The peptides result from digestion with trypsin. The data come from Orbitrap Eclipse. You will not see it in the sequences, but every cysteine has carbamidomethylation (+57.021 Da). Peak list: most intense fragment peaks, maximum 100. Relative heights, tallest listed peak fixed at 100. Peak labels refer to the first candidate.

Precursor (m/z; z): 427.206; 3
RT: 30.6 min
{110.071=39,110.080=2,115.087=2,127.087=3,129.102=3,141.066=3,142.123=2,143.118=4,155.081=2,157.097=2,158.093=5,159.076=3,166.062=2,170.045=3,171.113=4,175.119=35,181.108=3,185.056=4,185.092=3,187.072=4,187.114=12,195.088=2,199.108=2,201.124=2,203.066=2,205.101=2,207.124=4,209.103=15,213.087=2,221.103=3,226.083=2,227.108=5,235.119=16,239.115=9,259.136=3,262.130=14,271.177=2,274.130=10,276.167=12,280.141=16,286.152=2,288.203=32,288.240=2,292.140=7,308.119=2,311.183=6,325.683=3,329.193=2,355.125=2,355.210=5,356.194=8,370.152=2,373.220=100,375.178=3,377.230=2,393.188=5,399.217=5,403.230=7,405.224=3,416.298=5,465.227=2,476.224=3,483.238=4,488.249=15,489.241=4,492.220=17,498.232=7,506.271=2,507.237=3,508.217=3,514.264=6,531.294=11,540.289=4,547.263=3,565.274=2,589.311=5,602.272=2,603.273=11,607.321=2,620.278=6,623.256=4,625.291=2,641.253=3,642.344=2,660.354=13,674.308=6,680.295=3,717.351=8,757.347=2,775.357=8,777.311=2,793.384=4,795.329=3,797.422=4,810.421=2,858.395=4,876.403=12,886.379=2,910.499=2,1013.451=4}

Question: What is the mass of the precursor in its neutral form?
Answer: (m/z − 1.00728) × 3 = 1278.596 Da.

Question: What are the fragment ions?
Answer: 175.119 y1+ +R | 288.203 y2+ +L | 403.230 y3+ +D | 531.294 y4+ +Q | 717.351 y6+ +GE | 209.103 b2+ +HA | 280.141 b3+ +A | 492.220 b5+ +PD | 620.278 b7+ +AG | 158.093 y1-NH3+ | 271.177 y2-NH3+ | 514.264 y4-NH3+ | 262.130 b3-H2O+ | 602.272 b7-H2O+ | 181.108 a2+ | 110.071 imm. H

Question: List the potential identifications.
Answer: HAAPDAGEQDLR (99%)
Further peaks fit a co-eluting peptide: LGPHTTADDPTR [z=3] - 171.113 b2+ | 276.167 y2+ | 373.220 y3+ | 405.224 b4+ | 488.249 y4+ | 506.271 b5+ | 603.273 y5+ | 607.321 b6+ | 674.308 y6+ | 775.357 y7+ | 793.384 b8+ | 876.403 y8+